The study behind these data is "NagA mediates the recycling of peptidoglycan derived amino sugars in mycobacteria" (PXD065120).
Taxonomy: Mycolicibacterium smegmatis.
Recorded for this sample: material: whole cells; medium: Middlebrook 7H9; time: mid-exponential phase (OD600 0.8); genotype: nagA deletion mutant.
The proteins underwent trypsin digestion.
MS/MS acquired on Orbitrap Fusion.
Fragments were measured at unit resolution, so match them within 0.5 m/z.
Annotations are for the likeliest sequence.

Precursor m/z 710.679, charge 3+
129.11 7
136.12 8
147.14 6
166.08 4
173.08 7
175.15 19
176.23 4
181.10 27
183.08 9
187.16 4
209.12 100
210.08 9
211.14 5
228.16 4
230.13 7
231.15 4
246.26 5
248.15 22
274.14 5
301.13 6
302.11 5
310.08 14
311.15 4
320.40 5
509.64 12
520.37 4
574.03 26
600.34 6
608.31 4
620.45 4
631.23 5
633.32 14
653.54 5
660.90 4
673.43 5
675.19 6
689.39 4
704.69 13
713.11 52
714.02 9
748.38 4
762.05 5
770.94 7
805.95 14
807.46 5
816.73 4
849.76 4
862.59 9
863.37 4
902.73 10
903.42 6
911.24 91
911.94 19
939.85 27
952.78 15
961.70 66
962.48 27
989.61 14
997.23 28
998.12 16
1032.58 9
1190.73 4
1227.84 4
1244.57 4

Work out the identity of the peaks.
175.15 y(1), 246.26 y(2), 633.32 y(6), 748.38 y(7), 509.64 y(9)²⁺, 574.03 y(10)²⁺, 631.23 y(11)²⁺, 713.11 y(12)²⁺, 805.95 y(14)²⁺, 862.59 y(15)²⁺, 911.24 y(16)²⁺, 961.70 y(17)²⁺, 997.23 y(18)²⁺, 209.12 b(2), 310.08 b(3), 520.37 b(5), 228.16 y(2)-H2O, 1244.57 y(11)-NH3, 181.10 a(2), 704.69 parent-H2O³⁺, 136.12 immonium Y

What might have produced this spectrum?
- HATPIADYDELRDATNTAR: 99%

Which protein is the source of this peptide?
Short chain dehydrogenase (MSMEG_1114, A0QRH0), residues 193 to 211.

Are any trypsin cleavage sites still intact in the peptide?
1, C-terminal to R12.

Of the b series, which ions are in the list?
b2, b3 and b5.